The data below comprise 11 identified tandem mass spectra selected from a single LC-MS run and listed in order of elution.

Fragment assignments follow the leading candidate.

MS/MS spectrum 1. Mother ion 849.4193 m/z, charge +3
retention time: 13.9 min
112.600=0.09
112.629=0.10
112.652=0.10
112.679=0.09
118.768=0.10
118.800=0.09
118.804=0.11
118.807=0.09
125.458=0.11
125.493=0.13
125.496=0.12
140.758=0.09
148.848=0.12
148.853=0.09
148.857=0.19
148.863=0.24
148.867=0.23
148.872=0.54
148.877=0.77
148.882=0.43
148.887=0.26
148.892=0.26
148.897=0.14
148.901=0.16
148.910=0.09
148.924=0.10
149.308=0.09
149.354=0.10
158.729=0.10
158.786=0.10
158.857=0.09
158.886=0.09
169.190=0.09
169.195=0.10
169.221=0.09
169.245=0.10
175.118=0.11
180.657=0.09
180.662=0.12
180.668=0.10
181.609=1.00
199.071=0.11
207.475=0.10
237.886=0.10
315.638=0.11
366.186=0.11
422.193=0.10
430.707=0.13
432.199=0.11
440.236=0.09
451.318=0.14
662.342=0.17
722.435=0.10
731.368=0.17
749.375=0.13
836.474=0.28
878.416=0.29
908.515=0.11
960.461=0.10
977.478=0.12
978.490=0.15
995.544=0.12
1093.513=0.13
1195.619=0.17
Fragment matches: 175.118 = y1 | 440.236 = y3 | 662.342 = b3 | 731.368 = b4-H2O | 749.375 = b4 | 836.474 = y7 | 878.416 = b5 | 960.461 = b6-NH3 | 977.478 = b6 | 1195.619 = y12
Candidate peptides: {"[+304.2071]-NENSEVDTSAGSGSAPSVLHQR": "strong, 90%"}
Modified residues: a TMTpro tag on the N-terminus
Molecular formula: C97[13C]7H169N31[15N]2O41
Taxon: Homo sapiens
Neutral mass: 2545.236 Da
Order not shown by the fragments: N1-N3, D7-A10, G11-A15, P16-L19, H20-Q21

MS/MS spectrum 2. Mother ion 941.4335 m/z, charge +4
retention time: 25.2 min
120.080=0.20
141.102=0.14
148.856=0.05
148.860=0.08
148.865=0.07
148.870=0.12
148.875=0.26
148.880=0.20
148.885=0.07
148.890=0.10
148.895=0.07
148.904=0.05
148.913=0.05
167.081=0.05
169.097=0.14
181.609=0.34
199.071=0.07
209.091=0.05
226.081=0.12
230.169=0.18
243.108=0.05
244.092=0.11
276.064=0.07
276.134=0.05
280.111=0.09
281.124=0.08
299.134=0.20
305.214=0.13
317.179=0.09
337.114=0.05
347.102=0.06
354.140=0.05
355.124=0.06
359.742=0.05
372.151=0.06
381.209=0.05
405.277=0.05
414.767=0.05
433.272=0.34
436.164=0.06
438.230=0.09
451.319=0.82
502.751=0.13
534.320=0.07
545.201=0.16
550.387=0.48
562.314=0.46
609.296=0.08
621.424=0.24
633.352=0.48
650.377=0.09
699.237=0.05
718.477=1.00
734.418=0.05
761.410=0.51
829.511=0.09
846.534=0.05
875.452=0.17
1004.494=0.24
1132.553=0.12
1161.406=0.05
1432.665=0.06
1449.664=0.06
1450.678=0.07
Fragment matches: 120.080 = imm F | 141.102 = int(PA-CO) | 169.097 = int(PA) | 226.081 = int(NE-H2O) | 243.108 = int(QN) | 244.092 = int(NE) | 276.064 = int(DC[+57.0215]) | 276.134 = int(FQ) | 281.124 = int(PSN-H2O) | 299.134 = int(PSN) | 305.214 = tag ion | 347.102 = int(ADC[+57.0215]) | 354.140 = int(QNE-H2O) | 359.742 = y4 2+ | 372.151 = int(QNE) | 405.277 = a1 | 433.272 = b1 | 436.164 = int(C[+57.0215]FQ) | 451.319 = y1 | 534.320 = a2 | 545.201 = int(PSNMD) | 550.387 = y2 | 562.314 = b2 | 621.424 = y3 | 633.352 = b3 | 718.477 = y4 | 761.410 = b4 | 829.511 = y5-NH3 | 846.534 = y5 | 875.452 = b5 | 1004.494 = b6 | 1132.553 = b7 | 1449.664 = b10 | 1450.678 = b10 iso1
Candidate peptides: {"[+304.2071]-QEAQNEQTSEPSNMDGNSGDADC[+57.0215]FQPAVK[+304.2071]": "strong, 90%"}
Modified residues: a TMTpro tag on the N-terminus, carbamidomethylation on C23 and a TMTpro tag on K29
Molecular formula: C141[13C]14H242N40[15N]4O60S2
Taxon: Homo sapiens
Neutral mass: 3761.705 Da
Order not shown by the fragments: T8-E10, P11-F24

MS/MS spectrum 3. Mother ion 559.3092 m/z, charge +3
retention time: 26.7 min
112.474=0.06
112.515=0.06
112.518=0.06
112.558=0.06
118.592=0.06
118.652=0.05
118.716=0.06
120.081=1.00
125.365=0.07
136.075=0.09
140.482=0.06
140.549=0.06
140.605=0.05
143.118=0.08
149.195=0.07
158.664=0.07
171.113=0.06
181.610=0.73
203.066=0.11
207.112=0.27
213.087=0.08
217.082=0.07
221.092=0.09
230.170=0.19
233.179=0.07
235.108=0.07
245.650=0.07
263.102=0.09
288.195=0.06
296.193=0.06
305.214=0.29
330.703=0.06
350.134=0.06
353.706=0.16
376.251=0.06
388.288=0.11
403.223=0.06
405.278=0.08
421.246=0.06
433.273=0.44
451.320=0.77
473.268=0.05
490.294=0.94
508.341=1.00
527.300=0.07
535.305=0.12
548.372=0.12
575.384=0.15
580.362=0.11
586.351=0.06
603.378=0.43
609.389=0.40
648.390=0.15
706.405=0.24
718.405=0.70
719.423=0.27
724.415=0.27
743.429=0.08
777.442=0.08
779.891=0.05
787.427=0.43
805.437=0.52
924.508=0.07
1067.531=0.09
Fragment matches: 120.081 = imm F | 143.118 = int(GL-CO) | 171.113 = int(GL) | 203.066 = int(DS) | 207.112 = int(SF-CO) | 217.082 = int(DT) | 235.108 = int(SF) | 263.102 = int(FD) | 296.193 = y3-H2O 2+ | 305.214 = tag ion | 350.134 = int(DSF) | 353.706 = y4-H2O 2+ | 405.278 = a1 | 433.273 = b1 | 451.320 = y1 | 473.268 = b2-NH3 | 490.294 = b2 | 508.341 = y2 | 575.384 = a3 | 586.351 = b3-NH3 | 603.378 = b3 | 609.389 = y3 | 706.405 = y4-H2O | 718.405 = b4 | 724.415 = y4 | 777.442 = a5 | 787.427 = b5-H2O | 805.437 = b5 | 1067.531 = b7
Candidate peptides: {"[+304.2071]-QGLDSFDTGK[+304.2071]": "very strong, 99%"}
Modified residues: a TMTpro tag on the N-terminus and a TMTpro tag on K10
Molecular formula: C61[13C]14H120N14[15N]4O24
Taxon: Homo sapiens
Neutral mass: 1674.906 Da
Order not shown by the fragments: none

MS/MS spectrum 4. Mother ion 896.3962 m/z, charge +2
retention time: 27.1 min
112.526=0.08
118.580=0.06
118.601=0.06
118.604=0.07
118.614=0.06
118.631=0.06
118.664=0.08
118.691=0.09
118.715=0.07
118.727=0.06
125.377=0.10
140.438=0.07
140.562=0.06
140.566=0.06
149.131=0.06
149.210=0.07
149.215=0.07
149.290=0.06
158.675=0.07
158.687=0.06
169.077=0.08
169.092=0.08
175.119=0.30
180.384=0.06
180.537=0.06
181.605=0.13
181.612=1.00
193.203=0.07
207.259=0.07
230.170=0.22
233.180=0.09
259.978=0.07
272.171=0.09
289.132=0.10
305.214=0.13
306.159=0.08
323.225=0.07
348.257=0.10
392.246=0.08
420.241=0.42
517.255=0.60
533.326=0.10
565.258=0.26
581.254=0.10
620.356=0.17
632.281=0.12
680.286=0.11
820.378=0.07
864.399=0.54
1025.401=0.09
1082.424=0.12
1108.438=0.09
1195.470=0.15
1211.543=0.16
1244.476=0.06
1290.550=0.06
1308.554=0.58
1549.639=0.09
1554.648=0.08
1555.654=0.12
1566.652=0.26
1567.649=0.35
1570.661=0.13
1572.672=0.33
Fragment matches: 175.119 = y1 | 289.132 = y2-NH3 | 305.214 = tag ion | 306.159 = y2 | 392.246 = a1 | 420.241 = b1 | 533.326 = b2 | 565.258 = y4 | 620.356 = b3 | 680.286 = y5 | 864.399 = precursor-CH4SO 2+ | 1025.401 = y8 | 1108.438 = y9-CH4SO | 1195.470 = y10-CH4SO | 1308.554 = y11-CH4SO
Candidate peptides: {"[+304.2071]-DLSM[+15.9949]SEEDQMMR": "very strong, 98%"}
Modified residues: a TMTpro tag on the N-terminus and oxidation on M4
Molecular formula: C64[13C]7H119N17[15N]2O28S3
Taxon: Homo sapiens
Neutral mass: 1790.778 Da
Order not shown by the fragments: S5-E7, Q9-M10

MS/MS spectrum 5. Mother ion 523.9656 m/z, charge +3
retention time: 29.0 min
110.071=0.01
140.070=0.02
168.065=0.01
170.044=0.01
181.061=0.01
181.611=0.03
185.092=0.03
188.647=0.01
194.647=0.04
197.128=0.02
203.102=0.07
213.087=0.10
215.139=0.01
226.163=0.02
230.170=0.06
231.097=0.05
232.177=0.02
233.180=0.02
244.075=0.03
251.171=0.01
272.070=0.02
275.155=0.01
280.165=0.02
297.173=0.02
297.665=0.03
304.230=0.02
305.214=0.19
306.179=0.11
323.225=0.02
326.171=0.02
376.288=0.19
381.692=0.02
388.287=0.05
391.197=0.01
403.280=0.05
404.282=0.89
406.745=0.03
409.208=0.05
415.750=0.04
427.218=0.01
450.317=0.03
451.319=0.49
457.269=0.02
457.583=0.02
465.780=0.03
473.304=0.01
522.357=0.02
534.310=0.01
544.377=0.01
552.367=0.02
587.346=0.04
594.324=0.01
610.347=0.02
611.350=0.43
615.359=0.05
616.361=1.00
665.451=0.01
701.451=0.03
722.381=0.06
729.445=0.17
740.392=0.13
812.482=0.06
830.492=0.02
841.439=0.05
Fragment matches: 185.092 = int(PD-CO) | 197.128 = int(IT-H2O) | 203.102 = int(TE-CO) | 213.087 = int(PD) | 215.139 = int(IT) | 226.163 = y1 2+ | 231.097 = int(TE) | 297.665 = y2-NH3 2+ | 305.214 = tag ion | 306.179 = y2 2+ | 326.171 = int(PDI) | 376.288 = a1 | 404.282 = b1 | 427.218 = int(PDIT) | 451.319 = y1 | 594.324 = y2-NH3 | 611.350 = y2 | 616.361 = b3 | 701.451 = a4 | 722.381 = y3-H2O | 729.445 = b4 | 740.392 = y3 | 812.482 = b5-H2O | 830.492 = b5 | 841.439 = y4
Candidate peptides: {"[+304.2071]-VPDITEC[+57.0215]K[+304.2071]": "very strong, 99%"}
Modified residues: a TMTpro tag on the N-terminus, carbamidomethylation on C7 and a TMTpro tag on K8
Molecular formula: C56[13C]14H118N12[15N]4O21S
Taxon: Homo sapiens
Neutral mass: 1568.875 Da
Order not shown by the fragments: P2-D3

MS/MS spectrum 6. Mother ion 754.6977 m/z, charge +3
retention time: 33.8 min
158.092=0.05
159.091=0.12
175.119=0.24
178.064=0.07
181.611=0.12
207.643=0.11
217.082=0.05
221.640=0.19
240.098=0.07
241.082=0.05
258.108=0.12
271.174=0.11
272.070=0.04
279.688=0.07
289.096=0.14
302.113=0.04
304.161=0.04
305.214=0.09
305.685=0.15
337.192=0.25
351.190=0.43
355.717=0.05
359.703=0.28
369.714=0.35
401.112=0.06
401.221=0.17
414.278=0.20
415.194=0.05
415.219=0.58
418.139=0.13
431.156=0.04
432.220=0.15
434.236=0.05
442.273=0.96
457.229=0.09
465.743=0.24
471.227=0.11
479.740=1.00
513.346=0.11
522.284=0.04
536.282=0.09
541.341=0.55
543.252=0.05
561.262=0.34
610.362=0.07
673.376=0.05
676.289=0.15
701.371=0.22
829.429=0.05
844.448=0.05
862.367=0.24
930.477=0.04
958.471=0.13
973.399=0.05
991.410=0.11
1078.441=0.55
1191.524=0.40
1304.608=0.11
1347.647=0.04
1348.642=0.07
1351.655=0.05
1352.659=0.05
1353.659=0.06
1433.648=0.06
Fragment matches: 158.092 = y1-NH3 | 159.091 = imm W | 175.119 = y1 | 217.082 = int(SE) | 221.640 = b1 2+ | 240.098 = int(QE-H2O) | 258.108 = int(QE) | 271.174 = b2 2+ | 289.096 = int(C[+57.0215]Q) | 302.113 = int(WD) | 304.161 = y2 | 305.214 = tag ion | 351.190 = b3 2+ | 414.278 = a1 | 415.194 = y3-NH3 | 415.219 = b4 2+ | 418.139 = int(C[+57.0215]QE) | 431.156 = int(EWD) | 432.220 = y3 | 442.273 = b1 | 471.227 = b5-NH3 2+ | 479.740 = b5 2+ | 513.346 = a2 | 536.282 = b6 2+ | 541.341 = b2 | 543.252 = y4-H2O | 561.262 = y4 | 673.376 = a3 | 676.289 = y5 | 701.371 = b3 | 829.429 = b4 | 862.367 = y6 | 930.477 = a5 | 958.471 = b5 | 973.399 = y7-H2O | 991.410 = y7 | 1078.441 = y8 | 1191.524 = y9 | 1304.608 = y10 | 1433.648 = y11
Candidate peptides: {"[+304.2071]-HVC[+57.0215]QEIISEWDEQER": "very strong, 99%"}
Modified residues: a TMTpro tag on the N-terminus and carbamidomethylation on C3
Molecular formula: C90[13C]7H149N25[15N]2O33S
Taxon: Homo sapiens
Neutral mass: 2261.071 Da
Order not shown by the fragments: none

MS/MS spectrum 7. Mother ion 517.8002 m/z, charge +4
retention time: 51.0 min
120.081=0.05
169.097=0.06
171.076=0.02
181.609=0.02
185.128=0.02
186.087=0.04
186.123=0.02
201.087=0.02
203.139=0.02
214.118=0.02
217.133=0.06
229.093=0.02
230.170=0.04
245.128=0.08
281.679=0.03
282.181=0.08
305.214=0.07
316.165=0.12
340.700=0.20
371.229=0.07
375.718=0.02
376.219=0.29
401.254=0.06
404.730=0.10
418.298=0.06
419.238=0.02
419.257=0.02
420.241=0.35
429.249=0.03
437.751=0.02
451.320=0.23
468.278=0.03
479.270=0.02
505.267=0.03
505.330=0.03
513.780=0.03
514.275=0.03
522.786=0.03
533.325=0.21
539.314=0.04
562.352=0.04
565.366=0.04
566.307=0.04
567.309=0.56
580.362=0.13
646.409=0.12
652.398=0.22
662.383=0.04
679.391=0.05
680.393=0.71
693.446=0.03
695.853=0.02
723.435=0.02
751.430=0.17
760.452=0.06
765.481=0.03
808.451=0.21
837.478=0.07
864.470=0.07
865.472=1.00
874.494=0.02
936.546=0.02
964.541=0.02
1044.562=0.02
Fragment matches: 281.679 = y2-H2O 2+ | 305.214 = tag ion | 420.241 = b1 | 451.320 = y1 | 505.330 = a2 | 533.325 = b2 | 562.352 = y2-H2O | 580.362 = y2 | 646.409 = b3 | 693.446 = y3 | 760.452 = b4 | 874.494 = b5 | 1044.562 = b7-H2O
Candidate peptides: {"[+304.2071]-DIINNTSLAELEK[+304.2071]": "very strong, 99%"}
Modified residues: a TMTpro tag on the N-terminus and a TMTpro tag on K13
Molecular formula: C78[13C]14H156N18[15N]4O30
Taxon: Homo sapiens
Neutral mass: 2067.172 Da
Order not shown by the fragments: T6-E10

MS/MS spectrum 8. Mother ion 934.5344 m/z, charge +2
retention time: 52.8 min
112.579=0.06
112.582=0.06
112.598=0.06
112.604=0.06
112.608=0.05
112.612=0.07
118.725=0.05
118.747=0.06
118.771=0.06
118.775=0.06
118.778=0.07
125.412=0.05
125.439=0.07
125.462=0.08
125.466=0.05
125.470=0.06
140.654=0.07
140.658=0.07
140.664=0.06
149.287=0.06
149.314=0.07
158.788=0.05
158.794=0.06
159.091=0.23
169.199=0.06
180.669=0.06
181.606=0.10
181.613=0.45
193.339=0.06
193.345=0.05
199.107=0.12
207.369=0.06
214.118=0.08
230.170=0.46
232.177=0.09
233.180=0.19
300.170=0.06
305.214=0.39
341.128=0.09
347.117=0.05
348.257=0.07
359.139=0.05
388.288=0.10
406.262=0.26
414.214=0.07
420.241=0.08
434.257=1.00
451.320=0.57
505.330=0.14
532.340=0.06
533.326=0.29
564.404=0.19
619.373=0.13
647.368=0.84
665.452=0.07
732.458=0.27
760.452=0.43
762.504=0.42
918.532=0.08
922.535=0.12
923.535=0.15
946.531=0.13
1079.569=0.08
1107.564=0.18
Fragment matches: 159.091 = imm W | 199.107 = int(PT) | 214.118 = int(VN) | 300.170 = int(LW) | 305.214 = tag ion | 341.128 = int(C[+57.0215]PT-H2O) | 347.117 = int(WC[+57.0215]) | 359.139 = int(C[+57.0215]PT) | 406.262 = a1 | 414.214 = int(NLW) | 434.257 = b1 | 451.320 = y1 | 505.330 = a2 | 533.326 = b2 | 564.404 = y2 | 619.373 = a3 | 647.368 = b3 | 665.452 = y3 | 732.458 = a4 | 760.452 = b4 | 762.504 = y4 | 918.532 = a5 | 922.535 = y5 | 946.531 = b5
Candidate peptides: {"[+304.2071]-EVNLWC[+57.0215]PTLK[+304.2071]": "very strong, 99%"}
Modified residues: a TMTpro tag on the N-terminus, carbamidomethylation on C6 and a TMTpro tag on K10
Molecular formula: C73[13C]14H140N16[15N]4O22S
Taxon: Homo sapiens
Neutral mass: 1867.054 Da
Order not shown by the fragments: none

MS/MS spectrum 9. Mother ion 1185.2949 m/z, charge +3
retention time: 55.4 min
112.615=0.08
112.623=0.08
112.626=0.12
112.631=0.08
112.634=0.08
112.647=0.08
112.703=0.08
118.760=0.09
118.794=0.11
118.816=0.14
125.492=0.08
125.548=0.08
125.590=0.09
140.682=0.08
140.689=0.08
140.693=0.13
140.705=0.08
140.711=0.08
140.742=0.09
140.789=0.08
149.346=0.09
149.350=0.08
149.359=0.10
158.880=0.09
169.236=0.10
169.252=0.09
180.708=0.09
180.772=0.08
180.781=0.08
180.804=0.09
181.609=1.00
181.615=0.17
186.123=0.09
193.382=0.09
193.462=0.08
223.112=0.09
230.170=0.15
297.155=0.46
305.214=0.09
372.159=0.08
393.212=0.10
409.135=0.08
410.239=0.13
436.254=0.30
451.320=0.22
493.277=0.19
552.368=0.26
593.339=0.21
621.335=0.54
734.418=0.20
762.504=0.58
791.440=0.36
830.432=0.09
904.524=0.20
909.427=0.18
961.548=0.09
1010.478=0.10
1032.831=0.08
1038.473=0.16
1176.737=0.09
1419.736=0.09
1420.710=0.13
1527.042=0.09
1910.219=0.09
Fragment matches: 297.155 = int(PAQ) | 305.214 = tag ion | 410.239 = int(PAQI) | 436.254 = b1 | 451.320 = y1 | 493.277 = b2 | 552.368 = y2 | 593.339 = a3 | 621.335 = b3 | 734.418 = b4 | 762.504 = y4 | 791.440 = b5 | 904.524 = b6 | 961.548 = b7
Candidate peptides: {"[+304.2071]-MGQLGLGNQTDAVPSPAQIM[+15.9949]YNGQPITK[+304.2071]": "strong, 90%"}
Modified residues: a TMTpro tag on the N-terminus, oxidation on M20 and a TMTpro tag on K28
Molecular formula: C142[13C]14H255N37[15N]4O48S2
Taxon: Homo sapiens
Neutral mass: 3552.863 Da
Order not shown by the fragments: N8-Q24, P25-I26

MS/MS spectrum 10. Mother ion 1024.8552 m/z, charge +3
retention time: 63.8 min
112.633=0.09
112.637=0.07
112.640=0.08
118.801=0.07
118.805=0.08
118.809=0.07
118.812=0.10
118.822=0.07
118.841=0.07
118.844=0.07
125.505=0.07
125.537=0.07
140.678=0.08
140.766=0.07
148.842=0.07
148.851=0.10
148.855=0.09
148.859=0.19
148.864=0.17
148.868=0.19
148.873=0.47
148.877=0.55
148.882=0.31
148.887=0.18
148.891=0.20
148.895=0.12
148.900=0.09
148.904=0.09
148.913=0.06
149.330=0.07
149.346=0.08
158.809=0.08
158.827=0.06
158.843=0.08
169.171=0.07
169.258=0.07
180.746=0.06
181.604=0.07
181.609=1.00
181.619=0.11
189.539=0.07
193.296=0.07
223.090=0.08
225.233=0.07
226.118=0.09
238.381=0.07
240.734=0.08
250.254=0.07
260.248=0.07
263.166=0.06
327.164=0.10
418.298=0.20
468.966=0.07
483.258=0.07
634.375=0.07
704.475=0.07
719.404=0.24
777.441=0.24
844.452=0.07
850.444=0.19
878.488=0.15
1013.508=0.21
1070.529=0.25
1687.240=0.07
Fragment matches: 418.298 = b1 | 719.404 = b3 | 777.441 = y4 | 850.444 = b4 | 878.488 = y5 | 1013.508 = b5 | 1070.529 = b6
Candidate peptides: {"[+304.2071]-IWDMYGPQTQLEEDAITPNDK[+304.2071]": "strong, 90%"}
Modified residues: a TMTpro tag on the N-terminus and a TMTpro tag on K21
Molecular formula: C124[13C]14H212N28[15N]4O44S
Taxon: Homo sapiens
Neutral mass: 3071.544 Da
Order not shown by the fragments: W2-D3, P7-I16, P18-K21

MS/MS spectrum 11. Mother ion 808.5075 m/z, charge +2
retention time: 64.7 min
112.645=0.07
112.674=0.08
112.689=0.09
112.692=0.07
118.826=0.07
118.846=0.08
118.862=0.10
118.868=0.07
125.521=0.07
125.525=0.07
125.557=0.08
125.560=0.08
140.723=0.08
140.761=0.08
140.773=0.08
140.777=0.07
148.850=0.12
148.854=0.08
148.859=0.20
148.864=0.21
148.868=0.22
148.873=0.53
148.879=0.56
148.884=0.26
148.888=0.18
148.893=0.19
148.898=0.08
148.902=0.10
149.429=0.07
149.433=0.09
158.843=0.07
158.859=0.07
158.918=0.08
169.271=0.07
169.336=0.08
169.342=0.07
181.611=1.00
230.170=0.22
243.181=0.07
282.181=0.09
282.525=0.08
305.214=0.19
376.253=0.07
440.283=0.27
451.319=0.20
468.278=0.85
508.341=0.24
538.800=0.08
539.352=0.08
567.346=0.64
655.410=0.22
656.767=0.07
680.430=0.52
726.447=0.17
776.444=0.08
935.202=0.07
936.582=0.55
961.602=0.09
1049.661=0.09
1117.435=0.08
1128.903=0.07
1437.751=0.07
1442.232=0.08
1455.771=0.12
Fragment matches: 282.181 = int(PLA) | 305.214 = tag ion | 440.283 = a1 | 451.319 = y1 | 468.278 = b1 | 508.341 = y2 | 539.352 = a2 | 567.346 = b2 | 655.410 = y3 | 680.430 = b3 | 726.447 = y4 | 936.582 = y6 | 961.602 = b6 | 1049.661 = y7
Candidate peptides: {"[+304.2071]-YVLPLAFGK[+304.2071]": "very strong, 99%"}
Modified residues: a TMTpro tag on the N-terminus and a TMTpro tag on K9
Molecular formula: C67[13C]14H128N12[15N]4O17
Taxon: Homo sapiens
Neutral mass: 1615.000 Da
Order not shown by the fragments: P4-L5

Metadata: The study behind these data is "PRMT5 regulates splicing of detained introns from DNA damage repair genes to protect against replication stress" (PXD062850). In terms of species, the sample is from Homo sapiens. Urea lysis, reduction and alkylation, chloroform-methanol precipitation, LysC/trypsin digestion, TMT labelling, basic pH reversed-phase fractionation (96 concatenated to 24, 12 analysed), LC-MS/MS on Orbitrap Eclipse. Sample details: material: Merkel cell carcinoma cells. Protease used: trypsin. The fragmentation method was HCD, and the measurements were made on Orbitrap Eclipse.